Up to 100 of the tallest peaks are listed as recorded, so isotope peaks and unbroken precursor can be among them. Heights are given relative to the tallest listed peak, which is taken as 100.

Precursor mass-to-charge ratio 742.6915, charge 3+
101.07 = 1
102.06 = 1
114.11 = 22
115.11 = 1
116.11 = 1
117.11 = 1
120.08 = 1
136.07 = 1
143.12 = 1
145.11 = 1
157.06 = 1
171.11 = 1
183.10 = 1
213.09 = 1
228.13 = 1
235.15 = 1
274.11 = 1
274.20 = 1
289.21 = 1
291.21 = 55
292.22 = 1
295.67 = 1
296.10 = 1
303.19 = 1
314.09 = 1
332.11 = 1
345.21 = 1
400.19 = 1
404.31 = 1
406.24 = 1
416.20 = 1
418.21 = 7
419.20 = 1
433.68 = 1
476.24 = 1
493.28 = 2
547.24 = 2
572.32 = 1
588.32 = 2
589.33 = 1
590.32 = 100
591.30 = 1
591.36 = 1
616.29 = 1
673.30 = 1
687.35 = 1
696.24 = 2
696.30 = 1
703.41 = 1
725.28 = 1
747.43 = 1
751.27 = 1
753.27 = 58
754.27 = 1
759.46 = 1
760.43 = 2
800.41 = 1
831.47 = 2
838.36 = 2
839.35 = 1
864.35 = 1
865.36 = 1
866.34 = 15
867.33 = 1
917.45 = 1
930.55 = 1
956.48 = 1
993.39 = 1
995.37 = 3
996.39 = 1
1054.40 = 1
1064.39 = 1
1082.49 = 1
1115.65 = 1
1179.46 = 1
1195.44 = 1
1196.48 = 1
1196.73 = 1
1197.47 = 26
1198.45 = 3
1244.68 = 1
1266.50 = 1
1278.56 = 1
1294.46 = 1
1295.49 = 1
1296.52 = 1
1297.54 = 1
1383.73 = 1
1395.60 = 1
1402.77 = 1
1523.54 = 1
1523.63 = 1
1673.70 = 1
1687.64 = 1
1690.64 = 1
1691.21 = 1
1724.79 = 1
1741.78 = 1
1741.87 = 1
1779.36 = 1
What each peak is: 291.21 [y1 +K(itraq4)], 406.24 [y2 +D], 493.28 [y3 +S], 590.32 [y4 +P], 703.41 [y5 +L], 760.43 [y6 +G], 831.47 [y7 +A], 930.55 [y8 +V], 418.21 [b3 +(itraq4)-GTD], 547.24 [b4 +E], 696.24 [b5 +C(mmts)], 753.27 [b6 +G], 866.34 [b7 +I], 995.37 [b8 +E], 1197.47 [b10 +SD], 1296.52 [b11 +V], 1395.60 [b12 +V], 1523.63 [b14 +AG], 476.24 [y3-NH3], 572.32 [y4-H2O], 400.19 [b3-H2O], 1179.46 [b10-H2O], 228.13 [internal VAG], 332.11 [internal ESD], 102.06 [imm. E], 145.11 [intact tag], 114.11 [reporter ion], 115.11 [reporter ion], 116.11 [reporter ion], 117.11 [reporter ion], 292.22 [y1 isotope], 754.27 [b6 isotope]
Possible identities:
#1 (itraq4)-GTDEC(mmts)GIESDVVAGLPSDK(itraq4), confident, 99%
Modified residues: an iTRAQ 4-plex tag on the N-terminus, methylthio (MMTS) blocking on C5 and an iTRAQ 4-plex tag on K19
Formula: C86[13C]6H152N22[15N]2O35S2
Cleavages seen: 15 of 18
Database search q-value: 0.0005
Source protein: Peptidase C1A papain C-terminal domain-containing protein (COLO4_23087, A0A1R3IID4)
Residues: 321-339
Taxon: Corchorus olitorius

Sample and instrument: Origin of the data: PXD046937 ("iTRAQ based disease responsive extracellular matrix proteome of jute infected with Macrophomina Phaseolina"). The sample was sourced from Corchorus olitorius. ECM proteins extracted with CaCl2 buffer from seedlings, acetone washed, trypsin digested, iTRAQ 4-plex labelled, pooled, SCX fractionated into 8 fractions, nanoLC-MS/MS on TripleTOF 6600 in IDA mode. Conditions of this sample: run type: fraction series; material: seedling extracellular matrix; extract: CaCl2-extracted cell wall proteins; itraq mix: uninfected control (114), Macrophomina phaseolina infected 24 h (115), 48 h (116), 96 h (117); fraction: SCX fraction 3. The sample was digested using trypsin. Measurements were performed with TripleTOF 6600 as the instrument.